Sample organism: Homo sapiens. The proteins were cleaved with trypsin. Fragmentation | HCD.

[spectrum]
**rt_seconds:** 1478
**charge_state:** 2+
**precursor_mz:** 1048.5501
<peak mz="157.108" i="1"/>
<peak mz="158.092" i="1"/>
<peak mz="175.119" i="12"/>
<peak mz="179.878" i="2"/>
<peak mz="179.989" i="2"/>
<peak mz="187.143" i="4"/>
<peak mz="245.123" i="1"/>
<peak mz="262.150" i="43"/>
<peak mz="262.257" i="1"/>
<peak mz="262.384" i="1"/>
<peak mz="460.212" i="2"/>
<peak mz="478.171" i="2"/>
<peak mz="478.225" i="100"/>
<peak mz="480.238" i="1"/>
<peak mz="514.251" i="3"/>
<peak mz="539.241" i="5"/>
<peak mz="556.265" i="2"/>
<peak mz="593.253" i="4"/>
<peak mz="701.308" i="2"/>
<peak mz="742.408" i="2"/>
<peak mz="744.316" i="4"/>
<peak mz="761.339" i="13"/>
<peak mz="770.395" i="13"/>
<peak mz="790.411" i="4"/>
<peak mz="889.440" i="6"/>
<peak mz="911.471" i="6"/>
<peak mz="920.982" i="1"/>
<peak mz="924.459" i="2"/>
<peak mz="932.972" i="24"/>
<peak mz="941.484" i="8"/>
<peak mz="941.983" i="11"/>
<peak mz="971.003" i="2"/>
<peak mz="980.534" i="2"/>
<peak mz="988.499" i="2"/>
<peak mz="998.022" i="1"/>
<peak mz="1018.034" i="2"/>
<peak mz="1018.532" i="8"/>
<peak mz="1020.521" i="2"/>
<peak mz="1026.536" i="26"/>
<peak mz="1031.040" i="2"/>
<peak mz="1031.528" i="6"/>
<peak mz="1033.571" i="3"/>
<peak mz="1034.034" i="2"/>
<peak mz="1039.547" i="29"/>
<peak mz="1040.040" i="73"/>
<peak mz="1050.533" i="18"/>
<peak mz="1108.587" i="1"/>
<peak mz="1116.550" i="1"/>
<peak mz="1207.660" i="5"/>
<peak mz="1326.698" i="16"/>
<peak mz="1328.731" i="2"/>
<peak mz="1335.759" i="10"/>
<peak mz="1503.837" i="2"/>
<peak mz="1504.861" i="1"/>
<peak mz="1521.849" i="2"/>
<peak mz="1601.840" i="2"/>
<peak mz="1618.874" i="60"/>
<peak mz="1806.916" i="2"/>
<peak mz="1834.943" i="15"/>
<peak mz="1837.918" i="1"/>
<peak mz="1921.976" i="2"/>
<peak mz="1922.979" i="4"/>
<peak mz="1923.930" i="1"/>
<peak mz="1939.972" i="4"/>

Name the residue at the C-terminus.
R (arginine).

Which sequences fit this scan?
- TLPGMNRPIQVKPADSESR (99%)

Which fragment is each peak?
157.108 y1-18
158.092 y1-17
175.119 y1
187.143 a2
245.123 y2-17
262.150 y2
460.212 y4-18
478.225 y4
556.265 internal-PGMNR
593.253 y5
744.316 y7-17
761.339 y7
770.395 b7
790.411 y14-17^2
889.440 y8
932.972 y17-17^2
941.484 y17^2
941.983 y17^2 iso1
980.534 b9
988.499 y9
998.022 y18^2
1039.547 p-18^2
1040.040 p-17^2
1108.587 b10
1116.550 y10
1207.660 b11
1326.698 y12
1335.759 b12
1503.837 b14
1601.840 b15-17
1618.874 b15
1834.943 b17
1921.976 b18
1922.979 b18 iso1

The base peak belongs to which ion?
The ion at m/z 478.225 is y4, corresponding to the last 4 residues (SESR), charge 1+.